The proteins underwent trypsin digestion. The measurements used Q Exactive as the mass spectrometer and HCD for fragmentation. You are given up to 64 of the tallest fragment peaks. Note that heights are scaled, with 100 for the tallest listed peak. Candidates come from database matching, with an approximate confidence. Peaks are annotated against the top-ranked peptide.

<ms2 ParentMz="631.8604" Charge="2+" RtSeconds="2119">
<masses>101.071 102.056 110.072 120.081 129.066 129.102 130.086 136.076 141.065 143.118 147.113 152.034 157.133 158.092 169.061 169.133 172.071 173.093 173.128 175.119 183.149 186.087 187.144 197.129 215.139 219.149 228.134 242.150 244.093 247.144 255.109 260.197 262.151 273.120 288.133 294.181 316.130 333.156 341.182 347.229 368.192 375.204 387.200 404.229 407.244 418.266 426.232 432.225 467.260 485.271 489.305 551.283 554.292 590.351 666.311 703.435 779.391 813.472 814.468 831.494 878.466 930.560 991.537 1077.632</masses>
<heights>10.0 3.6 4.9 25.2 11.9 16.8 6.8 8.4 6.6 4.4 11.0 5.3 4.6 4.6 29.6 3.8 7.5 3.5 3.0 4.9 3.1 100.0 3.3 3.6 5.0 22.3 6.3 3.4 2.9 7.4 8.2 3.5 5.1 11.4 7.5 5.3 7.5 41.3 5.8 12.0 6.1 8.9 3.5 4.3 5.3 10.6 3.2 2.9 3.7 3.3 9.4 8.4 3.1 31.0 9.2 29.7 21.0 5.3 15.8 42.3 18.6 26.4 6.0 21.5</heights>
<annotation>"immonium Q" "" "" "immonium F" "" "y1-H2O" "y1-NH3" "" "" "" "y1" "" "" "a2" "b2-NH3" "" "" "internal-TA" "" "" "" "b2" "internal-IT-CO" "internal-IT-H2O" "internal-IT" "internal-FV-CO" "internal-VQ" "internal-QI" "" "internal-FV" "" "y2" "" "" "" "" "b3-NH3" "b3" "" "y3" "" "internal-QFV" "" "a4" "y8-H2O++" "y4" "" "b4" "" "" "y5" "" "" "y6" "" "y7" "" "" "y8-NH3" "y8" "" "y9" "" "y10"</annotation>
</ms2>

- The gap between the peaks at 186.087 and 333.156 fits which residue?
  A gap of 147.069 fits phenylalanine (F), residue mass 147.068.

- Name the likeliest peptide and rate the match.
  GQFVQITAASLK (near certain)
Likely interfering peptide: GNTLVIDGAEFK/2 at m/z 632.33, with 172.07 (b2), 273.12 (b3), 294.18 (y2), 485.27 (b5), 551.28 (y5), 666.31 (y6), 779.39 (y7), 878.47 (y8)